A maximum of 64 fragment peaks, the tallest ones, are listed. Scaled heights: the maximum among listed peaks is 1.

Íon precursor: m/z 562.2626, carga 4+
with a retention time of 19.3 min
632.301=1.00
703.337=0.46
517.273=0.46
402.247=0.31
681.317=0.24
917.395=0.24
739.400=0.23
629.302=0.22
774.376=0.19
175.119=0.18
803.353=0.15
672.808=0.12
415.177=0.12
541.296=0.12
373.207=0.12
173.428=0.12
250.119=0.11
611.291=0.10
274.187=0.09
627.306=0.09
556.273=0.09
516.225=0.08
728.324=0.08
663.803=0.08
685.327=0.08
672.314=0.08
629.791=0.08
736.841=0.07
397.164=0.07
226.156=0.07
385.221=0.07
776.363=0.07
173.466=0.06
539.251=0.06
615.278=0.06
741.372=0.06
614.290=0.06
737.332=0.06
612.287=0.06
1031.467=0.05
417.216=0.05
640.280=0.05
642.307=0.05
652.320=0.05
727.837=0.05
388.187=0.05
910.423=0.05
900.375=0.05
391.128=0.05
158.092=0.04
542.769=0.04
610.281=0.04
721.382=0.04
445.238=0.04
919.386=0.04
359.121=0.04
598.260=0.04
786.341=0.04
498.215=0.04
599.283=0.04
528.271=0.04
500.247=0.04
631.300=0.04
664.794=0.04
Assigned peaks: none made
Sequence: none found
Neutral mass: 2245.021 Da

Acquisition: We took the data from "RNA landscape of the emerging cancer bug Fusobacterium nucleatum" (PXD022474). Sample: Fusobacterium nucleatum subsp. nucleatum ATCC 23726. Sample conditions: strain: ATCC 23726. Protease for the digest: trypsin. Instrument: Orbitrap Fusion, HCD.